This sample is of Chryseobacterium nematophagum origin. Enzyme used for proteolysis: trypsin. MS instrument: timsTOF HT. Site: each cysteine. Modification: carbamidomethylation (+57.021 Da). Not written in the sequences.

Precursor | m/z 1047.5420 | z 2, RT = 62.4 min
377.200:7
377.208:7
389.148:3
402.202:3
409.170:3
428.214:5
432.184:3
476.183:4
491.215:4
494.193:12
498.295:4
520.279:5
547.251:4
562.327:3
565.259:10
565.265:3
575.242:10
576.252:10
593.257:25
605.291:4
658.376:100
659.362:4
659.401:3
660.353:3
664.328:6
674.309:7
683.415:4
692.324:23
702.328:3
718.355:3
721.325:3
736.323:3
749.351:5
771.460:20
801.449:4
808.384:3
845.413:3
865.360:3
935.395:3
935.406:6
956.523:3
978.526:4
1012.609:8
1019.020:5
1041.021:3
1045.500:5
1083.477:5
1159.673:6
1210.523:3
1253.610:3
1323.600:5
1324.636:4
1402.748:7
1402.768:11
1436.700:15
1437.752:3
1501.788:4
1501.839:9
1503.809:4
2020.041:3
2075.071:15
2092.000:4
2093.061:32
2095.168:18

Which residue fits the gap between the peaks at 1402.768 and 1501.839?
The two peaks differ by 99.071; this matches valine (V), residue mass 99.068.

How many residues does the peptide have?
Residues: 20.

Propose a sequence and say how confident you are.
- SADYGVVGDAFQIIPALTEK	very high, 99%

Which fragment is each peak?
  377.200 y_3
  658.376 y_6
  771.460 y_7
  1012.609 y_9
  1159.673 y_10
  1402.768 y_13
  1501.839 y_14
  494.193 b_5
  593.257 b_6
  692.324 b_7
  749.351 b_8
  935.406 b_10
  1210.523 b_12
  1323.600 b_13
  1436.700 b_14
  476.183 b_5-H2O
  575.242 b_6-H2O
  674.309 b_7-H2O
  565.259 a_6
  664.328 a_7

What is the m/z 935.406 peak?
Peak m/z 935.406 -> b_10: the first 10 residues (SADYGVVGDA), charge 1+.

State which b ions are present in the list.
b5, b6, b7, b8, b10, b12, b13 and b14.